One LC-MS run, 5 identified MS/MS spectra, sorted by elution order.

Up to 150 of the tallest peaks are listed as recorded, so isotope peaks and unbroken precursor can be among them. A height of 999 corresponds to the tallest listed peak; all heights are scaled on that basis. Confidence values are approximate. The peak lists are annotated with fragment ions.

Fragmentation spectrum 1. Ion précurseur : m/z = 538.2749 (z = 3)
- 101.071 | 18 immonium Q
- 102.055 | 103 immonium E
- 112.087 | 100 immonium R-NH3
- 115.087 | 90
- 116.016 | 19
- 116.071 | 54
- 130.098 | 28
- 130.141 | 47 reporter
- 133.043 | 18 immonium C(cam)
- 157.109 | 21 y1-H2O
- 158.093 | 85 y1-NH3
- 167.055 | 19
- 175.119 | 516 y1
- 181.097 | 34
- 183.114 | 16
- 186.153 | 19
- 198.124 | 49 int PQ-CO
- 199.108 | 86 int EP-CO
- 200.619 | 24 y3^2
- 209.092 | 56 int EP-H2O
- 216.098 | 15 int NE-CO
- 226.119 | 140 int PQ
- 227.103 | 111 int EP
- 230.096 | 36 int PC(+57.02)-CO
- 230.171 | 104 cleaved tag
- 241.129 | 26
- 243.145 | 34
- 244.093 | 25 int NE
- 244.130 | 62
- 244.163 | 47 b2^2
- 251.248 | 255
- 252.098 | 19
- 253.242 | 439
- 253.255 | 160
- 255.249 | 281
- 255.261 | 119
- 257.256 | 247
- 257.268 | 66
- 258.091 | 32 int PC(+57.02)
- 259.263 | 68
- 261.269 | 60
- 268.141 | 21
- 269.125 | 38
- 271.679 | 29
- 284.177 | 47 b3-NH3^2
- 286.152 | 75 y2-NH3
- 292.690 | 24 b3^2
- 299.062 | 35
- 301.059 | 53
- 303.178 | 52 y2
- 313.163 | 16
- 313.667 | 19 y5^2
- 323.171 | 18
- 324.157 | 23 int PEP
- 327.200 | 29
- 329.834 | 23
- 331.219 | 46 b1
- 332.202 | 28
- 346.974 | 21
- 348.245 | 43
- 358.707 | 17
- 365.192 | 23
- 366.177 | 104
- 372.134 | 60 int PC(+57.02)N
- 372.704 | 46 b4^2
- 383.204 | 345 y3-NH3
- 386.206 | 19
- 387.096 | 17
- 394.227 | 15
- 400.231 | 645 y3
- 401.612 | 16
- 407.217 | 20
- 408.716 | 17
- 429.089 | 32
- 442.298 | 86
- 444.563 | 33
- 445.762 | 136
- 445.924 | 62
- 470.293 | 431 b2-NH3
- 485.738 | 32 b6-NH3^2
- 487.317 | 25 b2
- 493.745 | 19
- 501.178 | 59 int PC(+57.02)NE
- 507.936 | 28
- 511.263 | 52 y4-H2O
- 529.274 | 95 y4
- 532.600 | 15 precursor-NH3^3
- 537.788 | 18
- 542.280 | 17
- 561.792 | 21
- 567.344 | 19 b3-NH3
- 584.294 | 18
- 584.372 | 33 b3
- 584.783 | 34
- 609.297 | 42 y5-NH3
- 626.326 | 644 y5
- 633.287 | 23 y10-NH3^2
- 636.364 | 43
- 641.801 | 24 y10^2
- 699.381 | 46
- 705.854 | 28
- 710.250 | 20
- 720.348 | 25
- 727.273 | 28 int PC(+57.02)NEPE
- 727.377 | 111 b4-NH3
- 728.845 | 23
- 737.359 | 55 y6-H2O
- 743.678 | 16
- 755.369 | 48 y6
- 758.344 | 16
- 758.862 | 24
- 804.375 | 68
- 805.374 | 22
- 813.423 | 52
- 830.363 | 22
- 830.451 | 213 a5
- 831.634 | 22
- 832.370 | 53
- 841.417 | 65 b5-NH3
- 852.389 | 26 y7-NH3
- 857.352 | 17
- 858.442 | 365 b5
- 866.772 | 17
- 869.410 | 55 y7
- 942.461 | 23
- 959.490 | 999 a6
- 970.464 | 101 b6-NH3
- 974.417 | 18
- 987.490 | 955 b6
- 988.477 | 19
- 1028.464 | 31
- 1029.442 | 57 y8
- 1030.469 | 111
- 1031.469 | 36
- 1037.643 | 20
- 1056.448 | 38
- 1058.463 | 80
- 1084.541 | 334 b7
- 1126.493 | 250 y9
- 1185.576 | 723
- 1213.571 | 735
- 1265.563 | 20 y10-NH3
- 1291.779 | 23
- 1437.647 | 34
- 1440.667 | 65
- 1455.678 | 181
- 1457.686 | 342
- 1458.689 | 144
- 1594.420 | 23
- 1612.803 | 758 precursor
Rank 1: (+229.16)-TRPC(+57.02)NEPEPQR (prob. 99%)
Order not fixed by the main ion series: none

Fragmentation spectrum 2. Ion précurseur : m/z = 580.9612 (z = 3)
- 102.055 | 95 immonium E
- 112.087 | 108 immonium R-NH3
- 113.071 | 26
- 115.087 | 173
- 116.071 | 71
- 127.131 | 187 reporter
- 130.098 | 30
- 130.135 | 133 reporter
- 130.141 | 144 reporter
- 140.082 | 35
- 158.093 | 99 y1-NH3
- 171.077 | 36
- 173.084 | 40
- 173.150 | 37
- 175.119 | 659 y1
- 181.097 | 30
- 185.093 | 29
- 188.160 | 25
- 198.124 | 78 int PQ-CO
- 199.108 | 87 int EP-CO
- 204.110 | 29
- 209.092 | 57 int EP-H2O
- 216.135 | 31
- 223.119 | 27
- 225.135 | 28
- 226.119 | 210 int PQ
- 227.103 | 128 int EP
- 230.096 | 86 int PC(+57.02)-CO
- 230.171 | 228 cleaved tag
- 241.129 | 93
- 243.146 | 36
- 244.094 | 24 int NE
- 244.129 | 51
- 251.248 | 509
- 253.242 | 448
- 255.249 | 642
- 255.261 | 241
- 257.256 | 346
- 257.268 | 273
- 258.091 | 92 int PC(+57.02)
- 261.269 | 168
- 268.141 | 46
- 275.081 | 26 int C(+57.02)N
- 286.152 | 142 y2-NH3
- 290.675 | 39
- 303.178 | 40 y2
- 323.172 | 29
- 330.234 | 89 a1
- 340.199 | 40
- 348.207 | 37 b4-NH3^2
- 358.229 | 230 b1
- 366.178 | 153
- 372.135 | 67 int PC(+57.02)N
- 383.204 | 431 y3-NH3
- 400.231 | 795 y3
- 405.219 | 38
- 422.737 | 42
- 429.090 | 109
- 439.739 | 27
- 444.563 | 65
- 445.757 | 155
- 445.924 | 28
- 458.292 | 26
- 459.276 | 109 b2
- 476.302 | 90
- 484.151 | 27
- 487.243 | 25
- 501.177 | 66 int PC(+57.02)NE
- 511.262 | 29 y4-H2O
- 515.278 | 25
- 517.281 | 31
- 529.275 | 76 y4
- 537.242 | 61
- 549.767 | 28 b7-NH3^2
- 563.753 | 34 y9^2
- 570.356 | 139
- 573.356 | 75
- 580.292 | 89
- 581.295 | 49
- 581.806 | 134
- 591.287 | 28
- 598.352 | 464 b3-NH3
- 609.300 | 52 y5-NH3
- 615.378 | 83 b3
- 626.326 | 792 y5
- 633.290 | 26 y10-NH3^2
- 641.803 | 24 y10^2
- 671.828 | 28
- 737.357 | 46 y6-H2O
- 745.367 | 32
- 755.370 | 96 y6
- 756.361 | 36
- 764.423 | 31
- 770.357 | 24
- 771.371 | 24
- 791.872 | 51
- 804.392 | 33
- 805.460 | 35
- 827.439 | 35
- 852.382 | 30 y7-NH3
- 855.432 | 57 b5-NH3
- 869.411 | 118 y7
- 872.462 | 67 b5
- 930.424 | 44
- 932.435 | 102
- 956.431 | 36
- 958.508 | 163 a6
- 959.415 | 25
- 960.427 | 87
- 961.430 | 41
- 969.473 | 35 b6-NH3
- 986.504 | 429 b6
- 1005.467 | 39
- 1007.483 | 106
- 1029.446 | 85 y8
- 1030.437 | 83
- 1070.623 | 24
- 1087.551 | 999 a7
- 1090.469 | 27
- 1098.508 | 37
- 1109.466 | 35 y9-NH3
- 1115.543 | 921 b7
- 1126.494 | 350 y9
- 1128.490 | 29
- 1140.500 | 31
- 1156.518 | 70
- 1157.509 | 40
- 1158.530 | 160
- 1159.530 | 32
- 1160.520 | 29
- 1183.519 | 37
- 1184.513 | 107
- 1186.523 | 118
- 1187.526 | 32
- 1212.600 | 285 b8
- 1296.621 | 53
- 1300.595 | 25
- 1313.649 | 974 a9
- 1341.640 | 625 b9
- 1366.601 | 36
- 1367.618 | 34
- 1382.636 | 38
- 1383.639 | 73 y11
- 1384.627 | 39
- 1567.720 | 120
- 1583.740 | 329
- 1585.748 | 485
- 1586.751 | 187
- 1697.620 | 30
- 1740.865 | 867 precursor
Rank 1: (+229.16)-QTRPC(+57.02)NEPEPQR (prob. 99%)
Order not fixed by the main ion series: none

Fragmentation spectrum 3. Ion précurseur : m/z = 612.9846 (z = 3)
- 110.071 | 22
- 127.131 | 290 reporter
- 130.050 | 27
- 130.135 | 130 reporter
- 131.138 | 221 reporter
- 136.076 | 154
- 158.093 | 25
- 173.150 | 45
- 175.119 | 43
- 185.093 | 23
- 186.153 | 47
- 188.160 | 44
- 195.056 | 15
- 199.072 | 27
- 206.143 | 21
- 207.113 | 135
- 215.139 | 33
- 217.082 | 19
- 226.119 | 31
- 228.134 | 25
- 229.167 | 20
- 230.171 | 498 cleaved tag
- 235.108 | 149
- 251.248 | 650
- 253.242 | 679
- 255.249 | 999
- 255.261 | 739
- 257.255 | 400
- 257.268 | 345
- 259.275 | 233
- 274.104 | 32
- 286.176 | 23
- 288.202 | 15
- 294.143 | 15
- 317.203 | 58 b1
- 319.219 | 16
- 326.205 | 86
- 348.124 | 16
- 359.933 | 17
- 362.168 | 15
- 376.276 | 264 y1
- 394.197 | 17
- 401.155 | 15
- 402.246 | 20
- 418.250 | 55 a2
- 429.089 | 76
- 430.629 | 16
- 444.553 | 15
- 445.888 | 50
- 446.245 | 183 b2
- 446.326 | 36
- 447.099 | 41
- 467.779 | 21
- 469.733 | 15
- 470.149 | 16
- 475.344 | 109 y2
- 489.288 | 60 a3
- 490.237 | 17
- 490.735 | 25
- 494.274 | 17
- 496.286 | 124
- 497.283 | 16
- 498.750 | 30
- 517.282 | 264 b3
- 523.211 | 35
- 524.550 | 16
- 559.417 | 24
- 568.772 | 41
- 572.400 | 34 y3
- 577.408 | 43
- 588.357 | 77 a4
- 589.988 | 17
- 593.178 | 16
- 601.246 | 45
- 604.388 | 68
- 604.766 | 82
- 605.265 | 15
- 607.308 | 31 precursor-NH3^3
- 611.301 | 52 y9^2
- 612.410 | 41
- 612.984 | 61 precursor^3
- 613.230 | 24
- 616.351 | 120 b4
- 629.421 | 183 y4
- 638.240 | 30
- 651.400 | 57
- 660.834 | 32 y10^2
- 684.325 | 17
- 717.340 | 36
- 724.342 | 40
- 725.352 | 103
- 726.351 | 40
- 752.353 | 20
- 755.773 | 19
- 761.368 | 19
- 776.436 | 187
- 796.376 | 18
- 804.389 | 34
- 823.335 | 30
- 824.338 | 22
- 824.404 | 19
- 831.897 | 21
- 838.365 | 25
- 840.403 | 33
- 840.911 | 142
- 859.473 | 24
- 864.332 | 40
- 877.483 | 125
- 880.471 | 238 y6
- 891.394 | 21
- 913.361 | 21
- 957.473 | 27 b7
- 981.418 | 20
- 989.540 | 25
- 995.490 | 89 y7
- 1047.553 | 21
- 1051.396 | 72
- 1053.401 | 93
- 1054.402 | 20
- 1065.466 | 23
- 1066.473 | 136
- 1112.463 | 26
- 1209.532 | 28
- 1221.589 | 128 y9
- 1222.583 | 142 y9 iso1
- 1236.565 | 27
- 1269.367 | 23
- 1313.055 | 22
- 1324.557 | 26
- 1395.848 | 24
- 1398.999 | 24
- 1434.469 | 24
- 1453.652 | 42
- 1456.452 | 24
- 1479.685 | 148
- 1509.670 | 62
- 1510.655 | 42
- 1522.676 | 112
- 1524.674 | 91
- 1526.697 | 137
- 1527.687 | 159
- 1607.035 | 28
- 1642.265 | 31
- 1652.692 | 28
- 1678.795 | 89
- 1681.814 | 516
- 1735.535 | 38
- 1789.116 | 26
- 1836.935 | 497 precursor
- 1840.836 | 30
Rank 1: (+229.16)-SEAVPEDNDGPVK(+229.16) with a sodium ion in place of a proton (+21.982 Da); the site is not settled (prob. 90%)

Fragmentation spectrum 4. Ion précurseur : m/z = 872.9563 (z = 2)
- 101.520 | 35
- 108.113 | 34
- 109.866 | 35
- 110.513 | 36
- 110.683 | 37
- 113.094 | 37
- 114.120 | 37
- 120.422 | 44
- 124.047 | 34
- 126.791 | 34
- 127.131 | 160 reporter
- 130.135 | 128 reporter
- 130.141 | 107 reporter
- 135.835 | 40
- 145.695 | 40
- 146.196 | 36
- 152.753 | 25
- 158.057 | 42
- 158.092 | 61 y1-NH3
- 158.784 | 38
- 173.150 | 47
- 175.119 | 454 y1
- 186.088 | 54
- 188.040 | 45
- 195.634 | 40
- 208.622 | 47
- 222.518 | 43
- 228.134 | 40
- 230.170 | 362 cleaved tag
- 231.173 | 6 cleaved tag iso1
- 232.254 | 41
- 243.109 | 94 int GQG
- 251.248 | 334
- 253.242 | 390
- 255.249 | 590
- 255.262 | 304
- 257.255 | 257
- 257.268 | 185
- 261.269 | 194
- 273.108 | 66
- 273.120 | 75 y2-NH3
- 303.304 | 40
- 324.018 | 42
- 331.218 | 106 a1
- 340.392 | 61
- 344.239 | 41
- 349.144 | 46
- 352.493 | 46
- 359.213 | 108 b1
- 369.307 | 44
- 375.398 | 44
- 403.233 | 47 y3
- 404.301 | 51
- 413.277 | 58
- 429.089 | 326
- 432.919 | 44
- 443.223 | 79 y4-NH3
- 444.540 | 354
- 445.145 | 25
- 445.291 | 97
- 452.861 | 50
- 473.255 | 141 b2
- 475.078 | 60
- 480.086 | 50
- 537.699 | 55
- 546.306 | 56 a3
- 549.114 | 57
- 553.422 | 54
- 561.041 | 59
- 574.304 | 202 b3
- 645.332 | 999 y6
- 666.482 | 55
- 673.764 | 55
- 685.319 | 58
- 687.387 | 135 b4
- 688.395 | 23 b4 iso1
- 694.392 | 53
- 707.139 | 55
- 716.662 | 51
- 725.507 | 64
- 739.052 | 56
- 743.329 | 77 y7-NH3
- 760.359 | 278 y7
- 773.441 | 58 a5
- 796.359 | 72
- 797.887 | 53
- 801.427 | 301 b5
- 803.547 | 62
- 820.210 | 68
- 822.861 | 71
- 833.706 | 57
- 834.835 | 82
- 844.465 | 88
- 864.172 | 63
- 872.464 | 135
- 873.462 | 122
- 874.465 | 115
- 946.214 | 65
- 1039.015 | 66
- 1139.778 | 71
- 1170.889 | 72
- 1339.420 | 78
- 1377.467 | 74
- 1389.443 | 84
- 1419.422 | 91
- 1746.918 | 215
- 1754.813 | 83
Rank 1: (+229.16)-ENTLNAIN(+0.98)GQGIDR (prob. 90%)
Order not fixed by the main ion series: A6-I7, G9-G11, I12-D13

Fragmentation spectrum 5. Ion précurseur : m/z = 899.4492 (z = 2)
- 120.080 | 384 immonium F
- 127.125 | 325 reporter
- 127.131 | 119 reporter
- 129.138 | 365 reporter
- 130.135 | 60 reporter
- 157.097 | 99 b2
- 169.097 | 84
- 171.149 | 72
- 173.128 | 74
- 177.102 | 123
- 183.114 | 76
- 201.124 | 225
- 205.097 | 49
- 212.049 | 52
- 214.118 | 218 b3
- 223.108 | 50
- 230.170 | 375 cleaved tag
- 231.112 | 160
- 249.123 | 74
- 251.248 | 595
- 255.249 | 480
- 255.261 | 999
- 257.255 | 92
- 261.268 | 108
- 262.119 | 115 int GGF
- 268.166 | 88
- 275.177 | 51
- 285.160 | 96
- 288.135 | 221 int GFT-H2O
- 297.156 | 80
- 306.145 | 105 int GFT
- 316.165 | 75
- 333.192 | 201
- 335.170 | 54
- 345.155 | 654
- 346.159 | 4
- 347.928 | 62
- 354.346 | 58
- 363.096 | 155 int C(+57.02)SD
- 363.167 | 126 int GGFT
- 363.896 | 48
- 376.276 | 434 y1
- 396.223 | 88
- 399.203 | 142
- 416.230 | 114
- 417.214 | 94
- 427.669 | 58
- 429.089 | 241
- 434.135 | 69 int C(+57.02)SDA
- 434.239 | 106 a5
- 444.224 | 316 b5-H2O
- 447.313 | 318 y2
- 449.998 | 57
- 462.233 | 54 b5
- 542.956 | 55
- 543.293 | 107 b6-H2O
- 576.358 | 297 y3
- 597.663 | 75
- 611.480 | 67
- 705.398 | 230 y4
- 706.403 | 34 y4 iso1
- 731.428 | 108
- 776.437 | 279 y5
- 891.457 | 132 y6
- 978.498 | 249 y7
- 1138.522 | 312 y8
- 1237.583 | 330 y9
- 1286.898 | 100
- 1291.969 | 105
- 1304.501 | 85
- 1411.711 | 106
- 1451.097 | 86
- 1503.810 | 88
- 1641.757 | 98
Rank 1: VGGFTVVC(+57.02)SDAEEAK(+229.16) (prob. 99%)
Order not fixed by the main ion series: V1-G2, F4-T5

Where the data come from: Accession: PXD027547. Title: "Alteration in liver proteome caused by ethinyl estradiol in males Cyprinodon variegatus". The sample was obtained from Cyprinodon variegatus. Experimental condition: run type: fraction series; material: liver; sex: male; TMT mix: 5 ethinyl estradiol 100 ng/L pools and 5 solvent control (DMSO) pools; time: 7 days exposure. Cleaved with trypsin. For these measurements the instrument was LTQ Orbitrap Elite.